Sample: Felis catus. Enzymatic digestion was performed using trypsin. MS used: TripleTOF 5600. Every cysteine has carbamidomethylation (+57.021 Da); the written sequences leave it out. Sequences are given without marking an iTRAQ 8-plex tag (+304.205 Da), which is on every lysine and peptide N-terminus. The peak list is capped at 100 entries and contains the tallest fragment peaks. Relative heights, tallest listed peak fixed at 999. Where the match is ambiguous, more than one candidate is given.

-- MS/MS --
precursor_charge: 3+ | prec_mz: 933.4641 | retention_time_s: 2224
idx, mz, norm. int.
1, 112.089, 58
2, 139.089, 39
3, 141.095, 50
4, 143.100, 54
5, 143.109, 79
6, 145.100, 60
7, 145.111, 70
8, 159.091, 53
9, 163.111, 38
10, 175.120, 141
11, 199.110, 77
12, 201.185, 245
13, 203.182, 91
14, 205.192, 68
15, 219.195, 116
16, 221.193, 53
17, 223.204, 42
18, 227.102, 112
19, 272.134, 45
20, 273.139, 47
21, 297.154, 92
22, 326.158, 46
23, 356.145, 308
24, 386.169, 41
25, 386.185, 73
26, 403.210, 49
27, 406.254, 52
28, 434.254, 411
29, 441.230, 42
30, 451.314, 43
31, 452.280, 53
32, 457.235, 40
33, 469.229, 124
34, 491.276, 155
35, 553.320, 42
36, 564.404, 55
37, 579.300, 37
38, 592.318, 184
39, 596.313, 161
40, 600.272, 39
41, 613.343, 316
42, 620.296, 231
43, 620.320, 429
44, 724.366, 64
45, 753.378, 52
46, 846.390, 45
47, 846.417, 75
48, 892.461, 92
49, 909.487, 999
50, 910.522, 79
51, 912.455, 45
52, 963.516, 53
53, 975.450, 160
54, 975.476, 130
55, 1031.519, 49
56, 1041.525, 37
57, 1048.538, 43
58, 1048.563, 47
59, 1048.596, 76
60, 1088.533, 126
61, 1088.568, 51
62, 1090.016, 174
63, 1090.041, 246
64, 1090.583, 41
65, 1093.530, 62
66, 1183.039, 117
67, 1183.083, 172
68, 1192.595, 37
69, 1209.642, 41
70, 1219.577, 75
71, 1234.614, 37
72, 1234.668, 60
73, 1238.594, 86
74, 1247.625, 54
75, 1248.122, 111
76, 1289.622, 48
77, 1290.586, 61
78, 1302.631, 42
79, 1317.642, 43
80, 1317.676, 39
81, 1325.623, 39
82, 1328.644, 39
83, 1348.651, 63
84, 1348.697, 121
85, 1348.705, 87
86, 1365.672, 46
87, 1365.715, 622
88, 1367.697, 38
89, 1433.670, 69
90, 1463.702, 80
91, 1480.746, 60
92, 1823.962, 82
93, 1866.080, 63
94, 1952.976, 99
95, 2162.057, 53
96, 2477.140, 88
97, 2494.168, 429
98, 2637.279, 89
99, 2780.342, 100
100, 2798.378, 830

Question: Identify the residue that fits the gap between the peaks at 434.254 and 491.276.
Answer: The match is glycine (G): gap 57.022, residue mass 57.021.

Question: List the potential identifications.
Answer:
#1 EGEPEELMVDNWRPAQPLNNR: near certain, 99%

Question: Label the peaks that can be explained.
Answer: 175.120 [y1+] | 403.210 [y3+] | 613.343 [y5+] | 909.487 [y8+] | 1365.715 [y11+] | 1480.746 [y12+] | 1823.962 [y15+] | 912.455 [y15++] | 1952.976 [y16+] | 1041.525 [y17++] | 1090.041 [y18++] | 1183.083 [y20++] | 434.254 [b1+] | 491.276 [b2+] | 620.320 [b3+] | 846.417 [b5+] | 975.450 [b6+] | 1088.533 [b7+] | 1219.577 [b8+] | 1433.670 [b10+] | 1093.530 [b16++] | 272.134 [y2-NH3+] | 386.185 [y3-NH3+] | 596.313 [y5-NH3+] | 724.366 [y6-NH3+] | 892.461 [y8-NH3+] | 1048.563 [y9-NH3+] | 1234.668 [y10-NH3+] | 1348.697 [y11-NH3+] | 1463.702 [y12-NH3+] | 2162.057 [y18-NH3+] | 406.254 [a1+] | 592.318 [a3+] | 2798.378 [precursor+] | 199.110 [EP-CO internal] | 227.102 [EP internal] | 297.154 [PAQ internal] | 356.145 [EPE internal] | 469.229 [PEEL internal] | 600.272 [PEELM internal] | 159.091 [Imm-W]

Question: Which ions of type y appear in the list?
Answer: y1, y3, y5, y8, y11, y12, y15, y16, y17, y18 and y20.

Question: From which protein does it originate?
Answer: Carbonic anhydrase (CA2, A0ABI7XXQ5), residues 236 to 256.

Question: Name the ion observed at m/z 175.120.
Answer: mz=175.120; ion=y1+; description=the last residue (R), charge 1+

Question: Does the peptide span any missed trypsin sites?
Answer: There are none.